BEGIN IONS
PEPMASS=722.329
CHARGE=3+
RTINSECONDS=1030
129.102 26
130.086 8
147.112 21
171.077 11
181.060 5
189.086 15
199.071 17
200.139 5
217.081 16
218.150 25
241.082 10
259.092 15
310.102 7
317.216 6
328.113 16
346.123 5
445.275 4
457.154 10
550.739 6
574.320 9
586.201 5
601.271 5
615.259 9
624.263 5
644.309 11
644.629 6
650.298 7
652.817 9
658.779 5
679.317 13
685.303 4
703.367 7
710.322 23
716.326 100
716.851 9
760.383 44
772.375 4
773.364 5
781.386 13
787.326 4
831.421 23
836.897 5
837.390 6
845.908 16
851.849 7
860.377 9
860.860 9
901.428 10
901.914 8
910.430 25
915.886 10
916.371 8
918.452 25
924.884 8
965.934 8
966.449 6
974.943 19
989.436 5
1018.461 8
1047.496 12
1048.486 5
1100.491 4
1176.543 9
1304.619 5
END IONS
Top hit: ESEEEEKKEESAGEEQVAK - 0.99
PTMs: none | Formula: C87H141N23O41 | Share of listed intensity explained: 89% | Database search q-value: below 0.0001 | Source protein: Neurofilament light polypeptide (Nefl, P08551) | Protein's organism: Mus musculus | Order taken from the database: E6-K7
Ions assigned:
mz,ion
716.326,precursor-H2O+++
760.383,y7+
129.102,y1-H2O+
910.430,y16++
918.452,y9+
218.150,y2+
831.421,y8+
147.112,y1+
974.943,y17++
199.071,b2-H2O+
328.113,b3-H2O+
845.908,y15++
217.081,b2+
189.086,a2+
259.092,EE internal
679.317,y18+++
781.386,y14++
1047.496,y10+
644.309,y12-NH3++
457.154,b4-H2O+
915.886,b16-H2O++
901.428,y9-NH3+
241.082,EE-H2O internal
1176.543,y11+
860.860,b15++
574.320,y5+
652.817,y12++
615.259,b10-H2O++
130.086,y1-NH3+
901.914,y16-NH3++
916.371,b16-NH3++
965.934,y17-H2O++
1018.461,y18++
924.884,b16++
703.367,y6+
650.298,y17+++
851.849,b15-H2O++
966.449,y17-NH3++
317.216,y3+
837.390,y15-NH3++
550.739,b9-H2O++
586.201,b5-H2O+
1304.619,y12+
989.436,b8+
658.779,b11-H2O++
346.123,b3+
836.897,y15-H2O++
624.263,b10++
200.139,y2-H2O+
787.326,b14-H2O++
445.275,y4+
1100.491,b9-H2O+
772.375,y14-H2O++

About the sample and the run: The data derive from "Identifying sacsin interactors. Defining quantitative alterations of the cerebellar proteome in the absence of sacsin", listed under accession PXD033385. Organisms in this study: Homo sapiens and Mus musculus. Sample conditions: strain: C57BL/6; material: cerebellum; genotype: wild type; extract: whole tissue lysate (8 M urea); method: Orbitrap Exploris 480. Proteins were cut into peptides with trypsin. The experiment used HCD for fragmentation.